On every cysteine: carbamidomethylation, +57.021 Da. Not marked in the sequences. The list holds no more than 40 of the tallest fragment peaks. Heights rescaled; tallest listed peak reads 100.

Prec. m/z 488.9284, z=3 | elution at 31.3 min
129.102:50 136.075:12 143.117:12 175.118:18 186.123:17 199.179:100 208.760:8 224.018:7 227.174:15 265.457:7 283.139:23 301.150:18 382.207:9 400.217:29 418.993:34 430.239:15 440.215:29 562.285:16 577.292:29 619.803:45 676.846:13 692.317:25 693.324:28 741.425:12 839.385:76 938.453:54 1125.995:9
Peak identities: y1 +R (175.118); y5 (577.292); y6 +D (692.317); y7 +F (839.385); y8 +V (938.453); y10++ +GK (562.285); y11++ +D (619.803); b2 +LI (227.174); a2 (199.179); internal-GK (186.123); internal-DGK (301.150); internal-DGKV (400.217)
Leading candidate: LIDGKVFDSSVER - almost certain
Modifications: none
Chemical formula: C64H105N17O22
Theoretical neutral mass: 1463.7620 Da
Matched intensity: 62%
Bond coverage: 7 of 12
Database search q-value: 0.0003
Precursor neutral mass: 1463.763 Da
Order taken from the database: G4-K5, S9-E12

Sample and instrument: The enzyme used for digestion was trypsin. The spectra come from Orbitrap Fusion Lumos, and fragmentation was by HCD.